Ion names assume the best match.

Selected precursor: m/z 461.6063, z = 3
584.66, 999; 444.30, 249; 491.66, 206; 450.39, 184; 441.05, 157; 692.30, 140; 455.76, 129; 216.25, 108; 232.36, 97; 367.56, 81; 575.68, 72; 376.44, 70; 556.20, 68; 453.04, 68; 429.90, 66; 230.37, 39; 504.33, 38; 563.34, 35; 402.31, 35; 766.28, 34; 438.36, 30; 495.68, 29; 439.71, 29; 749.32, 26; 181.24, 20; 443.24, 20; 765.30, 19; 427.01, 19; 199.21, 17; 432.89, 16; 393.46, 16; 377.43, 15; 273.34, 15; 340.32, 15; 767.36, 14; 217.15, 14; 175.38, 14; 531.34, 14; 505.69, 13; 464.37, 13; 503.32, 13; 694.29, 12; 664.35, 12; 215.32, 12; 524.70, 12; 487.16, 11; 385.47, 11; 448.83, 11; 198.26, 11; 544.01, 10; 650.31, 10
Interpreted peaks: y1 (376.44) | y2 2+ (367.56) | y3 2+ (441.05) | y4 2+ (491.66) | y5 2+ (556.20) | y6 2+ (584.66) | b2 (216.25) | b4 (402.31) | b7 2+ (504.33) | precursor-H2O 3+ (455.76) | y1 iso1 (377.43)
Top hit: SQGETFK[TMT6plex]K[TMT6plex] [99%]
Calculated monoisotopic mass: 1381.7971 Da
Precursor mass error: -0.0 ppm
Intensity explained: 57%
Taxon: Mus musculus
Precursor neutral mass: 1381.797 Da

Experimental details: Species of origin: Mus musculus. Experimental condition: strain: C2C12; material: myoblast cells; treatment: APEX-galectin-1 proximity labeling; extract: streptavidin enrichment of biotinylated proteins. enzyme=trypsin. Fragmentation: CID; instrument: Orbitrap Fusion. The fragment scans are low resolution (about ±0.5 m/z).